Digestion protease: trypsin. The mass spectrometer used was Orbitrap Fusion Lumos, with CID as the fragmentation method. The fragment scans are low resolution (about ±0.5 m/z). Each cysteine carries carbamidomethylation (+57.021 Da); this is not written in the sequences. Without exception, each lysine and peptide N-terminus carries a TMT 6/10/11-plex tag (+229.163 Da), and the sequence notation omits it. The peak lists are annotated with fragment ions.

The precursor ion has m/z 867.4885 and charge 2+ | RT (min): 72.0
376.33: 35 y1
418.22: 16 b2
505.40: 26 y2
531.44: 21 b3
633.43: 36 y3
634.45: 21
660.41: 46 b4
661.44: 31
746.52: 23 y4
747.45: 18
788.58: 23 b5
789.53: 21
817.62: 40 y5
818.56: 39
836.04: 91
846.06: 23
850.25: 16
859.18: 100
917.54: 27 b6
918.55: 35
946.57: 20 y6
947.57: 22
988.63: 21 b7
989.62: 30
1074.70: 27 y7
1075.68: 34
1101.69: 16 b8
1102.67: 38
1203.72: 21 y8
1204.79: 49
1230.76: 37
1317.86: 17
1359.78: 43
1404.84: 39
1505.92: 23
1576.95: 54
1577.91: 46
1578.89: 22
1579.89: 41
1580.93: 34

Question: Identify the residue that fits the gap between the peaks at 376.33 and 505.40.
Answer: The difference is 129.07, which corresponds to glutamate (E), residue mass 129.04.

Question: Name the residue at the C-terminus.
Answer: K, lysine.

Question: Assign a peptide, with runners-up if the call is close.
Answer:
- TSIEQEALQEK: 0.99

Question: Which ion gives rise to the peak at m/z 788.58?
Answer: That peak, m/z 788.58, is b5: the first 5 residues (TSIEQ), charge 1+.